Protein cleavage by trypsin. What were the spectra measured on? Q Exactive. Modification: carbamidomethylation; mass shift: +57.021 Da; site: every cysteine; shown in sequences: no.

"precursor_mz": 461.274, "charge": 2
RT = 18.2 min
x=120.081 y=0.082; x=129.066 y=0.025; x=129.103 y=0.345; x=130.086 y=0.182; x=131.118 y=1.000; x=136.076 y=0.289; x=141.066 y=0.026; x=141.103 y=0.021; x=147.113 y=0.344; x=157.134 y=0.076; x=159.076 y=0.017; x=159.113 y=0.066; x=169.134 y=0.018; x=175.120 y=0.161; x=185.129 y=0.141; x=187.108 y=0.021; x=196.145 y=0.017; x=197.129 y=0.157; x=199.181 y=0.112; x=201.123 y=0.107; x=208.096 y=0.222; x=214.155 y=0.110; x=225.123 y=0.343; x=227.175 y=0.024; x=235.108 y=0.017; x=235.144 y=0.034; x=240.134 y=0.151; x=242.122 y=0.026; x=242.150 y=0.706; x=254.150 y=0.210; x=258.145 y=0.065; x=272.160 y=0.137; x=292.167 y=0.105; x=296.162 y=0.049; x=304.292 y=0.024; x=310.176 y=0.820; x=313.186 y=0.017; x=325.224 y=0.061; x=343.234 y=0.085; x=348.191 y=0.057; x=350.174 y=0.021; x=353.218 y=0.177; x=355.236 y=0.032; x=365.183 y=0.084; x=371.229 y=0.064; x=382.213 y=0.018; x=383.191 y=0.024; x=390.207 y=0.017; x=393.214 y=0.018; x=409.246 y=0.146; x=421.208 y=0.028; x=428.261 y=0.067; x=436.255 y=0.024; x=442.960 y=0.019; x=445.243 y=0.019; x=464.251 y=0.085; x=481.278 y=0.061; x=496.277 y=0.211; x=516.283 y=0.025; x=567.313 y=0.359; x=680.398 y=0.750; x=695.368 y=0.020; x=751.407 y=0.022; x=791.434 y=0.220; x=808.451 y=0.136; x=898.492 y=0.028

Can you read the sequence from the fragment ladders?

The precursor at m/z 461.274, charge 2+, has a neutral mass of 920.533 Da.

The y ions, taken from the C-terminus, build up from water plus a proton (19.018):
y1 147.113: +128.095 = K
y2 310.176: +163.063 = Y
y3 409.246: +99.070 = V
y4 496.277: +87.031 = S
y5 567.313: +71.036 = A
y6 680.398: +113.085 = L/I
y7 808.451: +128.053 = Q
Last y ion to MH+: 113.09 = L/I

b ladder, read from the N-terminal end, beginning with a proton (1.007):
b2 242.150: +241.143 = a gap that could be L/I + Q
b3 355.236: +113.086 = L/I

Peptide: LQLASVYK | calculated mass: 920.533 Da. Telling L from I takes more than these masses.

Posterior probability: 99%
Marked peaks: y2 at 310.176 | y6 at 680.398 | b2 at 242.150 | y5 at 567.313 | y1-H2O at 129.103 | y1 at 147.113 | b2-NH3 at 225.123 | immonium Y at 136.076 | y7-NH3 at 791.434 | y4 at 496.277 | int LAS-H2O at 254.150 | y1-NH3 at 130.086 | int ASV-H2O at 240.134 | y3 at 409.246 | int LA at 185.129 | int LAS at 272.160 | y7 at 808.451 | a2 at 214.155 | y2-H2O at 292.167 | int LA-CO at 157.134 | int SV-CO at 159.113 | int ASV at 258.145 | int LASV at 371.229 | b3 at 355.236 | int ASVY at 421.208 | int AS-H2O at 141.066 | int SV at 187.108 | int SVY at 350.174 | int AS at 159.076 | int QLA at 313.186